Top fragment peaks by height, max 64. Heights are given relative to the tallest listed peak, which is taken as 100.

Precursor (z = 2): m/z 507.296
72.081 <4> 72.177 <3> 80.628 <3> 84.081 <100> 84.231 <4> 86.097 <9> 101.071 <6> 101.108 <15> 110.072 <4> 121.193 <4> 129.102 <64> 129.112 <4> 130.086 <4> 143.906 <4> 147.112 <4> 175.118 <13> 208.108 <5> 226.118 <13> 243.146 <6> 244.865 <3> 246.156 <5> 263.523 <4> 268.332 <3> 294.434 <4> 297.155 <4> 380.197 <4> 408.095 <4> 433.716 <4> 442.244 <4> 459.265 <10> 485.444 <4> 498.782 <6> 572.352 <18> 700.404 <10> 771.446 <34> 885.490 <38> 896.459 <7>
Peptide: KNAQLNVAR
Certainty: 99%
Modifications: none | Calculated monoisotopic mass: 1012.5778 Da | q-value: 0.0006
Assignments:
| m/z | ion |
|---|---|
| 175.12 | y1 +R |
| 246.16 | y2 +A |
| 459.27 | y4 +NV |
| 572.35 | y5 +L |
| 700.40 | y6 +Q |
| 771.45 | y7 +A |
| 885.49 | y8 +N |
| 243.15 | b2 +KN |
| 442.24 | b4 +AQ |
| 226.12 | b2-NH3 |
| 297.16 | b3-NH3 |
| 101.11 | a1 |
| 498.78 | precursor-NH3(2+) |
| 72.08 | immonium V |
| 84.08 | immonium K-NH3 |
| 86.10 | immonium L/I |
| 101.07 | immonium Q |

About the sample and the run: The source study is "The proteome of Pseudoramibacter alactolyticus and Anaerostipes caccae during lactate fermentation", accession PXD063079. The study's record names Anaerostipes caccae and Pseudoramibacter alactolyticus. Recorded for this sample: material: cells; time: mid-exponential phase. Peptides were produced with trypsin as the protease. Acquired on Q Exactive with HCD.